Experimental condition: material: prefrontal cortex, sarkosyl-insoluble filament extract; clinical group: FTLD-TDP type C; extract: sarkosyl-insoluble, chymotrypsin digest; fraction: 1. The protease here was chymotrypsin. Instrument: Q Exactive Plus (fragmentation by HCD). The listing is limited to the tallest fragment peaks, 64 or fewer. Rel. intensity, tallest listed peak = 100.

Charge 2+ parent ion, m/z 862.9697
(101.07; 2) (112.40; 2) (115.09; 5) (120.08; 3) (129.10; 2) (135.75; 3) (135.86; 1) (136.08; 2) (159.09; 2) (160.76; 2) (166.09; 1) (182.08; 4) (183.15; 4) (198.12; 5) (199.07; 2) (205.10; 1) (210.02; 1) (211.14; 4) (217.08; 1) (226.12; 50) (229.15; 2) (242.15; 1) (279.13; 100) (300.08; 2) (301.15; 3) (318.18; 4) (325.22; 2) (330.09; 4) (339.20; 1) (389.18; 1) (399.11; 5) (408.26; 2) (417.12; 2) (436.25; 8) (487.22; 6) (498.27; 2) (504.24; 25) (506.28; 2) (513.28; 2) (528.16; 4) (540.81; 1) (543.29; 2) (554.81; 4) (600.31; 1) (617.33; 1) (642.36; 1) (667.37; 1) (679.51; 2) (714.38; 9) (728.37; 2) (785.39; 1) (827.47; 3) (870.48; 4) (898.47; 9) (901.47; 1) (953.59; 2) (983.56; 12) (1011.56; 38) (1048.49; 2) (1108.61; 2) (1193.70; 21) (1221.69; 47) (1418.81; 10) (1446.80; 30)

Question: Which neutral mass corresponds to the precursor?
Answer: Evaluating 2 × (m/z − 1.00728) gives 1723.925 Da.

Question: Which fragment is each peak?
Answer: y2 (279.13); int PQ (226.12); b12 (1221.69); b10 (1011.56); b14 (1446.80); y4 (504.24); a12 (1193.70); a10 (983.56); a14 (1418.81); y6 (714.38); b9 (898.47); int PLPQ (436.25); y4-NH3 (487.22); int PQ-CO (198.12); b11^2 (554.81); int LP-CO (183.15); int LP (211.14); y1 (182.08); a9 (870.48); y7 (827.47); b7 (728.37); Y immonium (136.08); b11 (1108.61); b10^2 (506.28); Q immonium (101.07); b5 (513.28); y3-H2O (389.18); b6 (600.31); y5 (617.33); int LPQ (339.20); b8 (785.39)

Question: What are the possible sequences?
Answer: GGRELSQGLLPLPQPY
Chance of being right: 0.99

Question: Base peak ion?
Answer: m/z 279.13 corresponds to y2, i.e. the last 2 residues (PY), charge 1+.

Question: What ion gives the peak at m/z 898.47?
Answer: m/z 898.47: b9, the first 9 residues (GGRELSQGL), charge 1+.

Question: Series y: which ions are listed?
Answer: y1, y2, y4, y5, y6 and y7.

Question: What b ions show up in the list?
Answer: b5, b6, b7, b8, b9, b10, b11, b12 and b14.